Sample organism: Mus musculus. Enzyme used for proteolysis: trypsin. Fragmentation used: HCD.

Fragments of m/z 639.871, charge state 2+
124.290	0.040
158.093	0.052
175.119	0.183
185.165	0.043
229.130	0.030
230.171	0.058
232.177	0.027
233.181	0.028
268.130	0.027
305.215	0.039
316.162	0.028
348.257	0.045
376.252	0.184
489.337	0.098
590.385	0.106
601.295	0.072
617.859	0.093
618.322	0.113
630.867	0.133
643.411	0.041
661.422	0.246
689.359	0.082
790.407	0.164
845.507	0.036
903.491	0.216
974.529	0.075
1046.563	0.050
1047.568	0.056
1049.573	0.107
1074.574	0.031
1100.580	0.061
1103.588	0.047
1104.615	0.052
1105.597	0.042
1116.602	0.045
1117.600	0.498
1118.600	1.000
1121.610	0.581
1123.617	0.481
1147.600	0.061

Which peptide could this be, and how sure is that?
[TMTpro]-ALTAPSTSAR (confidence 0.99)

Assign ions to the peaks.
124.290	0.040 [none]
158.093	0.052 [y1-NH3]
175.119	0.183 [y1]
185.165	0.043 [none]
229.130	0.030 [y2-NH3]
230.171	0.058 [none]
232.177	0.027 [none]
233.181	0.028 [none]
268.130	0.027 [none]
305.215	0.039 [intact tag]
316.162	0.028 [y3-NH3]
348.257	0.045 [a1]
376.252	0.184 [b1]
489.337	0.098 [b2]
590.385	0.106 [b3]
601.295	0.072 [y6-NH3]
617.859	0.093 [none]
618.322	0.113 [y6]
630.867	0.133 [precursor-H2O 2+]
643.411	0.041 [b4-H2O]
661.422	0.246 [b4]
689.359	0.082 [y7]
790.407	0.164 [y8]
845.507	0.036 [b6]
903.491	0.216 [y9]
974.529	0.075 [none]
1046.563	0.050 [none]
1047.568	0.056 [none]
1049.573	0.107 [none]
1074.574	0.031 [none]
1100.580	0.061 [none]
1103.588	0.047 [none]
1104.615	0.052 [b9]
1105.597	0.042 [none]
1116.602	0.045 [none]
1117.600	0.498 [none]
1118.600	1.000 [none]
1121.610	0.581 [none]
1123.617	0.481 [none]
1147.600	0.061 [none]

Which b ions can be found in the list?
b1, b2, b3, b4, b6 and b9.

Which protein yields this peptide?
Progestin and adipoQ receptor family member 4 (Paqr4, Q9JJE4), residues 164 to 173.

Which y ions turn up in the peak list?
y1, y6, y7, y8 and y9.